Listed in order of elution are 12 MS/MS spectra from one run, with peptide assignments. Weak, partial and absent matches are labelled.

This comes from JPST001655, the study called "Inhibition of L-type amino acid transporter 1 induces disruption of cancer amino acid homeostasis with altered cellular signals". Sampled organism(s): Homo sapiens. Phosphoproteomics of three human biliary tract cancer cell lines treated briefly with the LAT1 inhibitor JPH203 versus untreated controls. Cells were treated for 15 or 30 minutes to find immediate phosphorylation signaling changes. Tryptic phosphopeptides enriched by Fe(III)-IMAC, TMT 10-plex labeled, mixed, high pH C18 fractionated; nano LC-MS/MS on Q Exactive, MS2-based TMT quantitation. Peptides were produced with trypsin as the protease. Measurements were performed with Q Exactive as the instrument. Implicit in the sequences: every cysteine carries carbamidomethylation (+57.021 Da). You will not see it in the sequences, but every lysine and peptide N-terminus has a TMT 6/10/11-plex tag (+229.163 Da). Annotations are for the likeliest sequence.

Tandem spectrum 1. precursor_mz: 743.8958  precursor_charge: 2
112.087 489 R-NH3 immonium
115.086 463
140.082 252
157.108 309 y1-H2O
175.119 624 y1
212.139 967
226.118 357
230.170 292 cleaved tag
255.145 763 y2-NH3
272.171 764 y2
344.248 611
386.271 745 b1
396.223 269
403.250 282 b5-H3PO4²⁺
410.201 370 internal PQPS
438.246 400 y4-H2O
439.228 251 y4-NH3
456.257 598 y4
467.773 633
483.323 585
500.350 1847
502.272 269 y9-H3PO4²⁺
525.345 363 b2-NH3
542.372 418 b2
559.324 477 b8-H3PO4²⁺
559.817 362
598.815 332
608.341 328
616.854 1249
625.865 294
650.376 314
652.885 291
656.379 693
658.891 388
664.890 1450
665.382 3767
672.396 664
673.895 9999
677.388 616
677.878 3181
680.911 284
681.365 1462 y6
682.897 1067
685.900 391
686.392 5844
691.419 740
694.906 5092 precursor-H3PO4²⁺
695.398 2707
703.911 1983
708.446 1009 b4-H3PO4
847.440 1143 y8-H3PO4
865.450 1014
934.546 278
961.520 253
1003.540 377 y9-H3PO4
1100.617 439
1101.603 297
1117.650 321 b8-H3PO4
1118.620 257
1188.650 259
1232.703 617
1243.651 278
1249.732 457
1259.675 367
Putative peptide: RRPS(ph)PQPSPR (99%)
Calculated monoisotopic mass: 1485.7769 Da; Protein: Serine/arginine repetitive matrix protein 2 (SRRM2, Q9UQ35); Species: Homo sapiens; Neutral mass: 1485.777 Da

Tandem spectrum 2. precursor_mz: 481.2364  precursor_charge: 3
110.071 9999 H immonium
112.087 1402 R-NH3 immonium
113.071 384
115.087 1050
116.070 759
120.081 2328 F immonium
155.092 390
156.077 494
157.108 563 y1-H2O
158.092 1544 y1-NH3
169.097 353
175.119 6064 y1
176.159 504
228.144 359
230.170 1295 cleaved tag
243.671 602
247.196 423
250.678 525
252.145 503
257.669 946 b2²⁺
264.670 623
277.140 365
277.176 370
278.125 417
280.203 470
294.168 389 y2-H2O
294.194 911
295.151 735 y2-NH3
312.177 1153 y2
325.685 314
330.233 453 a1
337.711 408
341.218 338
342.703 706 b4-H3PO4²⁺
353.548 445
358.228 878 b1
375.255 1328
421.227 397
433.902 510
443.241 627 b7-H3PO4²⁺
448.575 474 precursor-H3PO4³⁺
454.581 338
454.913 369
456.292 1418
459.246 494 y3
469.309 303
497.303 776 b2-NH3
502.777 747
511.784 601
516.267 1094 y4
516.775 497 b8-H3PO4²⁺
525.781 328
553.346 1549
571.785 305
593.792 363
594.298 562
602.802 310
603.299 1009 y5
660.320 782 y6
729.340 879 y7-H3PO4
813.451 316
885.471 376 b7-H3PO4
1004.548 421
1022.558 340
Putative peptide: QRTS(ph)GSGFHR (85%) / QRT(ph)SGSGFHR (10%)
The fragments leave the site open.
Calculated monoisotopic mass: 1440.6826 Da; Protein: Pre-mRNA-splicing regulator WTAP (WTAP, Q15007); Species: Homo sapiens; Neutral mass: 1440.687 Da

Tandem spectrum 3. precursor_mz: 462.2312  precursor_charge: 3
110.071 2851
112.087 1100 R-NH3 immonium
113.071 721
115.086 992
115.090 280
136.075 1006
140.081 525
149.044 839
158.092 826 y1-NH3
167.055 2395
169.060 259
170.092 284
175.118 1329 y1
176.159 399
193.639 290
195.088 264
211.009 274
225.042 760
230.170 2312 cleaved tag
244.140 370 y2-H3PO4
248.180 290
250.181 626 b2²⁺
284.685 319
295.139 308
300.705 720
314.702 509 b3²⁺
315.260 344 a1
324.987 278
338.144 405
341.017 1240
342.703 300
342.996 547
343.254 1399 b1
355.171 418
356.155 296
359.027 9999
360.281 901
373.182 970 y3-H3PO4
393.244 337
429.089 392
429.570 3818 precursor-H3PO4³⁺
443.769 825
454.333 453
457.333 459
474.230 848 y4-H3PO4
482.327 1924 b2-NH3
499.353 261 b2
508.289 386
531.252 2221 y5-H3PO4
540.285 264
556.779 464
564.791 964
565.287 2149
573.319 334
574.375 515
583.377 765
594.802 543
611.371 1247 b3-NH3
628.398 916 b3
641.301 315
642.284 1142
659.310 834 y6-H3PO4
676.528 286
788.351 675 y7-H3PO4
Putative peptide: LREQGTES(ph)R (95%)
Calculated monoisotopic mass: 1383.6710 Da; Protein: Lamina-associated polypeptide 2, isoform alpha (TMPO, P42166); Species: Homo sapiens; Neutral mass: 1383.672 Da

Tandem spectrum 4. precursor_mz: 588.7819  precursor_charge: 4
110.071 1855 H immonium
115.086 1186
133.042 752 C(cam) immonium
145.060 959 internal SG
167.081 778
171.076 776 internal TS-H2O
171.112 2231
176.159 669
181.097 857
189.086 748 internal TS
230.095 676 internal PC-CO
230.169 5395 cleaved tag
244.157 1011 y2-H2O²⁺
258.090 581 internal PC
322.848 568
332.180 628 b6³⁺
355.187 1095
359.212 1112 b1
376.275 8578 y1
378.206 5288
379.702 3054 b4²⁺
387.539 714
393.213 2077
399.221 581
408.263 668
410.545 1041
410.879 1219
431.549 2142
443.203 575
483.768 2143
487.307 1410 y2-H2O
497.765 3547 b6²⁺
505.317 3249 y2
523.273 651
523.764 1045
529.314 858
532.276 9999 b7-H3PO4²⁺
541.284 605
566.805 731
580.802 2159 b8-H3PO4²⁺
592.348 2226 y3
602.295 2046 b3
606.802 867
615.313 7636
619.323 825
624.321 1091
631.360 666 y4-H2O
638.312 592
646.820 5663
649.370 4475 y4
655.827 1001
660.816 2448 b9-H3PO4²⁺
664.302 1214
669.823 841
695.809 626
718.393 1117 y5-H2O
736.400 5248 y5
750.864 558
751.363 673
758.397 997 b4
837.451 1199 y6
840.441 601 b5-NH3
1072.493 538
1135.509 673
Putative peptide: EQDRVHS(ph)PCPTSGSEK (99%)
Calculated monoisotopic mass: 2351.0983 Da; Protein: RNA-binding region-containing protein 3 (RNPC3, Q96LT9); Species: Homo sapiens; Neutral mass: 2351.098 Da

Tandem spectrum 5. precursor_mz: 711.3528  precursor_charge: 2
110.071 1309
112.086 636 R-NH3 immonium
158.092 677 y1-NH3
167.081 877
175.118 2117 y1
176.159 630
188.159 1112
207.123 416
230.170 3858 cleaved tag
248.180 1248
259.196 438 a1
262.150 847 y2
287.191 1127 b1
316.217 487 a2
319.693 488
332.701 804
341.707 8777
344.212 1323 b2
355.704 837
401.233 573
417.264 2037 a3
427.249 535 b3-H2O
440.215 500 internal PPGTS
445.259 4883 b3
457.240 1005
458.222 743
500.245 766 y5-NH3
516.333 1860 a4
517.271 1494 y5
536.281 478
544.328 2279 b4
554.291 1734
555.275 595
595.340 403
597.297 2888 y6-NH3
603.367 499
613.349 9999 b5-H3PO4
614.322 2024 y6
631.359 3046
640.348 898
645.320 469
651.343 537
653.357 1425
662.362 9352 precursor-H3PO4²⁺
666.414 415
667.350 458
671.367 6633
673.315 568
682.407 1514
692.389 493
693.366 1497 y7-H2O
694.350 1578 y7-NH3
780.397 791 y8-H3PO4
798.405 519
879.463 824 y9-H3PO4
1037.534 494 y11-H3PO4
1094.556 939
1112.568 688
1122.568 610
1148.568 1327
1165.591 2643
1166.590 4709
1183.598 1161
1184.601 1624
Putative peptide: GGTVS(ph)PPPGTSR (99%)
Calculated monoisotopic mass: 1420.6914 Da; Protein: Mitogen-activated protein kinase kinase kinase 11 (MAP3K11, Q16584); Species: Homo sapiens; Neutral mass: 1420.691 Da

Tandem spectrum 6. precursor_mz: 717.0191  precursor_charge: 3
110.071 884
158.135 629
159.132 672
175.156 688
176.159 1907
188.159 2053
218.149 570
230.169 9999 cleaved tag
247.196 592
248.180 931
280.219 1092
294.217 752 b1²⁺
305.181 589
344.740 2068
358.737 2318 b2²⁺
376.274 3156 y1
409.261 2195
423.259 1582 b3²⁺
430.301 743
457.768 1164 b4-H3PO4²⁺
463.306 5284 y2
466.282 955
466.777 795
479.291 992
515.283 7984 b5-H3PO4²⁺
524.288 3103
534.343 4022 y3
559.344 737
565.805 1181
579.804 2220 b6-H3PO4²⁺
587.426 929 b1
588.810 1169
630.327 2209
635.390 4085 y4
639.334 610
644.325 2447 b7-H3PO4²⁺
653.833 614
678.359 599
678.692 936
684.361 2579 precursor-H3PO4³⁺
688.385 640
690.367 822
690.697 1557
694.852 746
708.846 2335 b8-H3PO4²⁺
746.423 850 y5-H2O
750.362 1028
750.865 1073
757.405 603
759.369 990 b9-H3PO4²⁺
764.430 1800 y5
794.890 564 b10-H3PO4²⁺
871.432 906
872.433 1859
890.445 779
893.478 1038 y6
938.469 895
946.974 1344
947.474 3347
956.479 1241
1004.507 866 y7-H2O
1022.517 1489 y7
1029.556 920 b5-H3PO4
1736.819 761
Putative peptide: KEES(ph)DEEETASK (99%)
Calculated monoisotopic mass: 2148.0444 Da; Protein: Uncharacterized protein KIAA1671 (KIAA1671, Q9BY89); Species: Homo sapiens; Neutral mass: 2148.035 Da

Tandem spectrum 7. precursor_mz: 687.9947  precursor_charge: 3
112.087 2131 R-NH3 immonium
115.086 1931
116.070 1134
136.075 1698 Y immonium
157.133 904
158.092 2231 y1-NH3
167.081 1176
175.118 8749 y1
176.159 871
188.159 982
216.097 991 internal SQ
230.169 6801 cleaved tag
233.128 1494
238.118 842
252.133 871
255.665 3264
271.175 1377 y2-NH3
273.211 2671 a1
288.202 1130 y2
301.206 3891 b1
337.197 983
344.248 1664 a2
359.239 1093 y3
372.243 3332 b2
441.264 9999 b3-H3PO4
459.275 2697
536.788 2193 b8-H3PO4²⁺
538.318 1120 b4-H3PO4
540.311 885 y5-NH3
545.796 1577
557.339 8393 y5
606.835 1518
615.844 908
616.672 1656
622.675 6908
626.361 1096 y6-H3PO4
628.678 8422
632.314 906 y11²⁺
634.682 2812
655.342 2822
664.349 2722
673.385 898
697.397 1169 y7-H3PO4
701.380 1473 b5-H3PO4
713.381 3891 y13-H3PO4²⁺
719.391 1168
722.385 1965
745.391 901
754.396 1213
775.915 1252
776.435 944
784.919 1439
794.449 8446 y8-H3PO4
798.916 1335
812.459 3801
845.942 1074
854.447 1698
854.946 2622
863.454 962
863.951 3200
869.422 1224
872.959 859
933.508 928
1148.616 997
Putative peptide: AAS(ph)PYSQRPAS(ph)PTAIR (90%) / AASPYS(ph)QRPAS(ph)PTAIR (5%)
The fragments leave the site open.
Calculated monoisotopic mass: 2060.9649 Da; Protein: Plakophilin-4 (PKP4, Q99569); Species: Homo sapiens; Neutral mass: 2060.962 Da

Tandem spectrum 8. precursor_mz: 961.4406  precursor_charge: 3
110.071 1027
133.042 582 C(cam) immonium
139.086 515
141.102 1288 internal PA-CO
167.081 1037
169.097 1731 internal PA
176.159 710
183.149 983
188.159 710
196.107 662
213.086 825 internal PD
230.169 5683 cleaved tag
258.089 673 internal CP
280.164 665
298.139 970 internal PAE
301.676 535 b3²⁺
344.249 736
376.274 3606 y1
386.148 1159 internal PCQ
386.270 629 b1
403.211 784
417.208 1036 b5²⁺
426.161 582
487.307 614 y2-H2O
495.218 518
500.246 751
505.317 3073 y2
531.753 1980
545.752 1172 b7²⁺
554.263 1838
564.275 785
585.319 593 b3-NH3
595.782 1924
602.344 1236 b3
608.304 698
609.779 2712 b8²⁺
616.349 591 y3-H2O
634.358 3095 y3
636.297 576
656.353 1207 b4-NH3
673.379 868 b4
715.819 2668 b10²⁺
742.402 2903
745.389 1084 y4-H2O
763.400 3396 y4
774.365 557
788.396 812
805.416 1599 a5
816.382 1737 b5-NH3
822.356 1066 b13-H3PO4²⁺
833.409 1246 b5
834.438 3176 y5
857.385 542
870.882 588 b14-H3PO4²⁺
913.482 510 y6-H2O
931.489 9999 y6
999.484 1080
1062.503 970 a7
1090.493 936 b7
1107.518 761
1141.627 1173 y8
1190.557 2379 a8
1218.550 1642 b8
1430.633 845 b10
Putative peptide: RSEACPCQPDSGS(ph)PLPAEEEK (80%) / RSEACPCQPDS(ph)GSPLPAEEEK (20%)
The fragments leave the site open.
Protein: Protein scribble homolog (SCRIB, Q14160); Species: Homo sapiens; Neutral mass: 2881.300 Da

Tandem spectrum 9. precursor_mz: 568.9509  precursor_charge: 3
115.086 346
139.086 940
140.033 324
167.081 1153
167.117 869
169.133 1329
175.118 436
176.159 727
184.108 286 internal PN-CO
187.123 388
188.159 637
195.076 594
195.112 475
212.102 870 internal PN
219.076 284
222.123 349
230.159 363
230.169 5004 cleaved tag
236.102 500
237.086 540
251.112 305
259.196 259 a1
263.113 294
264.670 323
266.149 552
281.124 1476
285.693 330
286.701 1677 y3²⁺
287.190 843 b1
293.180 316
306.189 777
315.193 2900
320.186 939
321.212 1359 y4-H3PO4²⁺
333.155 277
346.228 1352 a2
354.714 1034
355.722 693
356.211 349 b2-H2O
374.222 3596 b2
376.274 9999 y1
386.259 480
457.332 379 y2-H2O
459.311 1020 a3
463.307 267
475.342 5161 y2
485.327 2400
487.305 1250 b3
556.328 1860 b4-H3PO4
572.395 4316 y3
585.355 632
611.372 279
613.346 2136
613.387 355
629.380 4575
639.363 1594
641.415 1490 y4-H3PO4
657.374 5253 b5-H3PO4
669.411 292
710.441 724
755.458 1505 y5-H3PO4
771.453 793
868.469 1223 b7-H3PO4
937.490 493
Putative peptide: GSIS(ph)TPNS(ph)PVK (60%) / GSIST(ph)PNS(ph)PVK (40%)
The fragments leave the site open.
Protein: Tetratricopeptide repeat protein 28 (TTC28, Q96AY4); Species: Homo sapiens; Neutral mass: 1703.831 Da

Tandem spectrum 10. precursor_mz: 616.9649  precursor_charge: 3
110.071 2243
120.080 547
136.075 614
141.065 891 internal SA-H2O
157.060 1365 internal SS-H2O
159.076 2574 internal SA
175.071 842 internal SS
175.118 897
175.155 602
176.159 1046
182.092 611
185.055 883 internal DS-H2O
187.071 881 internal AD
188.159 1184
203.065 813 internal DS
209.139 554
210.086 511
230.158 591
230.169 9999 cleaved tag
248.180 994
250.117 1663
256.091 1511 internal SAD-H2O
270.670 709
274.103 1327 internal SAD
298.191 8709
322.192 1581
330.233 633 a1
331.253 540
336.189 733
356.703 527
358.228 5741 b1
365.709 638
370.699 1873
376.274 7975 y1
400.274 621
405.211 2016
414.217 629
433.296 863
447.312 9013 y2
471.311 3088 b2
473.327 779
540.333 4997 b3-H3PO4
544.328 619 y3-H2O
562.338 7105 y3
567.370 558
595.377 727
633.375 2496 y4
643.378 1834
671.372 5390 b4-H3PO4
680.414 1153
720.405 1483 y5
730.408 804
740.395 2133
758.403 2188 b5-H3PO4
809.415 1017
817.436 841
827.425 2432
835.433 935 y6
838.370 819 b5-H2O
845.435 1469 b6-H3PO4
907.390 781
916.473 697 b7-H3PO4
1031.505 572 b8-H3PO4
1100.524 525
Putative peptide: QLS(ph)MSSADSADAK (99%)
Calculated monoisotopic mass: 1847.8742 Da; Protein: Protein PRRC2B (PRRC2B, Q5JSZ5); Species: Homo sapiens; Neutral mass: 1847.873 Da

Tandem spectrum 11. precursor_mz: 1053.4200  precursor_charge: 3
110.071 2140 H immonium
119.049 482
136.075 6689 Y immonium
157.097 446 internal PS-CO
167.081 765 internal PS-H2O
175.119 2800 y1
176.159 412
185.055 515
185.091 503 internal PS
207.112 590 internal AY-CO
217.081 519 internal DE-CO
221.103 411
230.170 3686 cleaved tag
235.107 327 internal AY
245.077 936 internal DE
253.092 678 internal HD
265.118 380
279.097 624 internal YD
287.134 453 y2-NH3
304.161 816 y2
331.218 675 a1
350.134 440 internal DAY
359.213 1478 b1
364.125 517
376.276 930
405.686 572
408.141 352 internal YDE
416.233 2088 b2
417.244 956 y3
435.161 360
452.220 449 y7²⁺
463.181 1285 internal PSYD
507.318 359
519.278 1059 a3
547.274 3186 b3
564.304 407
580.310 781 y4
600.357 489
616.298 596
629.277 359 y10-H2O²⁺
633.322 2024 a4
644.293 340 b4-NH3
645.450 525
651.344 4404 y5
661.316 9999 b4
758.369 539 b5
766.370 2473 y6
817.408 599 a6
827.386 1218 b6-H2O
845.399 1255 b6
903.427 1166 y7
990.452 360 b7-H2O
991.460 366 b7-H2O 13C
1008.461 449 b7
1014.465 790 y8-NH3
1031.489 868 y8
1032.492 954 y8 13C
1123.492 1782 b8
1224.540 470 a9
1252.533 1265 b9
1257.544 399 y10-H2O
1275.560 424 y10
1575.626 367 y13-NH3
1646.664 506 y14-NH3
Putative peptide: EGMNPSYDEY(ph)ADSDEDQHDAYLER (65%) / EGMNPSYDEYADS(ph)DEDQHDAYLER (35%)
The fragments leave the site open.
Protein: FACT complex subunit SSRP1 (SSRP1, Q08945); Species: Homo sapiens; Neutral mass: 3157.238 Da

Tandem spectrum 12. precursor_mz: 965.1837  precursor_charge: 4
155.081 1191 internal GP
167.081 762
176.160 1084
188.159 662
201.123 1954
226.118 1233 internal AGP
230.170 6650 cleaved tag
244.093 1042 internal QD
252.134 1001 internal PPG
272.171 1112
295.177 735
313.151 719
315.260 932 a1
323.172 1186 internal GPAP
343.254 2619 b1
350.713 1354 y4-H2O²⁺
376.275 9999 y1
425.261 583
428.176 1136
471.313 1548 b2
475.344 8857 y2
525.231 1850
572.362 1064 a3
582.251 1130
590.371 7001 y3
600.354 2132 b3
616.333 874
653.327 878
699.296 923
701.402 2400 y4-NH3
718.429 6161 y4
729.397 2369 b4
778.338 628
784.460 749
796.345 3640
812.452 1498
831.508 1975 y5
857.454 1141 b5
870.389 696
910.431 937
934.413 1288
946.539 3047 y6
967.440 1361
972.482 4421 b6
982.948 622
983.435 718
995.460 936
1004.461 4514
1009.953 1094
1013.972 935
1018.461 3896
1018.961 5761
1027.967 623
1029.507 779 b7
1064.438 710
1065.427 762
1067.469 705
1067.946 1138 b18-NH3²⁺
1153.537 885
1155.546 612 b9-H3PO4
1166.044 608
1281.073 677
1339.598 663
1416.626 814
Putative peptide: LQEEQDGGS(ph)SDEDRAGPAPPGAS(ph)DGVDIQDVK (40%) / LQEEQDGGS(ph)S(ph)DEDRAGPAPPGASDGVDIQDVK (30%) / LQEEQDGGSS(ph)DEDRAGPAPPGAS(ph)DGVDIQDVK (20%)
The fragments leave the site open.
Protein: Probable ATP-dependent RNA helicase DHX34 (DHX34, Q14147); Species: Homo sapiens; Neutral mass: 3856.706 Da